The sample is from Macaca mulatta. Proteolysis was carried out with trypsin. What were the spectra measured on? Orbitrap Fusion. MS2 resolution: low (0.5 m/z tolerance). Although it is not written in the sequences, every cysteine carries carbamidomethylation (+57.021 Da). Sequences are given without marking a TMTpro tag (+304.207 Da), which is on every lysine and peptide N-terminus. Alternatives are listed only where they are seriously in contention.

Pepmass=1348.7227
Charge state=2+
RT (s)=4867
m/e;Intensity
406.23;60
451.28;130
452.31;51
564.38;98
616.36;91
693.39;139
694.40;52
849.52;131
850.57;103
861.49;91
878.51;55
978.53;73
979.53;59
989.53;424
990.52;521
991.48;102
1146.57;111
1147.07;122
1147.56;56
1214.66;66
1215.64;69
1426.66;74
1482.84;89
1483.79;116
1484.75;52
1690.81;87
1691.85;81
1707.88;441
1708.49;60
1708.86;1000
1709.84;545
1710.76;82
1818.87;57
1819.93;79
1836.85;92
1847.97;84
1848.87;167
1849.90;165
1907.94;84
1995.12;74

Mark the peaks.
451.28: y1 +K; 564.38: y2 +I; 693.39: y3 +E; 849.52: y5 +GV; 978.53: y6 +E; 1482.84: y11; 1707.88: y13 +PQ; 1146.57: y19²⁺; 406.23: b1 +T; 616.36: b3 +PL; 861.49: b6 +SSA; 989.53: b7 +Q; 1214.66: b9 +PQ; 1847.97: b15; 1818.87: y14-NH3; 1819.93: a15; 1690.81: y13-NH3 or a14; 452.31: y1 iso1; 694.40: y3 iso1

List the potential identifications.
{"TPLSSAQPQGSCSLEGVEIK": "99%"}

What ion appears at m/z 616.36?
Peak m/z 616.36 -> b3: the first 3 residues (TPL), charge 1+.

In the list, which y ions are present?
y1, y2, y3, y5, y6, y11, y13 and y19.